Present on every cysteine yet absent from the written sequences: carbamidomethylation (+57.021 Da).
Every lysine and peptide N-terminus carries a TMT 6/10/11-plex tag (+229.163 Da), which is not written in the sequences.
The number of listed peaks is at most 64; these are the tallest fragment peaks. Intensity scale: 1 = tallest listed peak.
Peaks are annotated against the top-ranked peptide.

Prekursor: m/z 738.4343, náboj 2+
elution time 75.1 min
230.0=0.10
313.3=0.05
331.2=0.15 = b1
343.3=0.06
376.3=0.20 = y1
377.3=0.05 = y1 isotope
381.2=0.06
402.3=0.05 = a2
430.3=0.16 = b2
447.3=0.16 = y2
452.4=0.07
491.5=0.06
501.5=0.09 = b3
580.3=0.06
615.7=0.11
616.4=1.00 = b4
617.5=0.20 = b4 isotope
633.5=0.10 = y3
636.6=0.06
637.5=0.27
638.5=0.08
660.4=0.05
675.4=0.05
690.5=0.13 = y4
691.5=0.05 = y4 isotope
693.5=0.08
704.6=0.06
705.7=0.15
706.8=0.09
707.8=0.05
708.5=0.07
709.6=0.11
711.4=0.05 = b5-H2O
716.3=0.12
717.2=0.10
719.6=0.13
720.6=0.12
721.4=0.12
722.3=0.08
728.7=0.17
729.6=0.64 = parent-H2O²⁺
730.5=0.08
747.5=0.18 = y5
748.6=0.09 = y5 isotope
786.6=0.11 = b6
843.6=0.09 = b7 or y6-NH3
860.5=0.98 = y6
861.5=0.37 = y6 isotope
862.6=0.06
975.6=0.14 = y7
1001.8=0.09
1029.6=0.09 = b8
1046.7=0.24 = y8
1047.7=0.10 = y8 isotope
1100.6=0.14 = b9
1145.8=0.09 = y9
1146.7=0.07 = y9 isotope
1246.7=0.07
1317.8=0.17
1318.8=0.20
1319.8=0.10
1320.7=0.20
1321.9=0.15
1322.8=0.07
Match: TVADLGGWAK, probability 0.99
PTMs: only the fixed ones; Elemental formula: C62[13C]8H112N14[15N]2O18; Calculated monoisotopic mass: 1474.8550 Da; Mass error: -0.6 ppm; Intensity explained: 61%; Bond coverage: 9 of 9; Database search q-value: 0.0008; Specificity: one end was not made by the enzyme

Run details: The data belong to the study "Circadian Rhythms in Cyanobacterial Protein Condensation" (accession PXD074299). The origin of the sample is Synechococcus elongatus PCC 7942 = FACHB-805. Sample details: strain: PCC 7942; time: dusk; extract: insoluble pellet fraction. The proteins underwent trypsin digestion. Acquisition: CID on Orbitrap Fusion Lumos. MS2 resolution: low (0.5 m/z tolerance).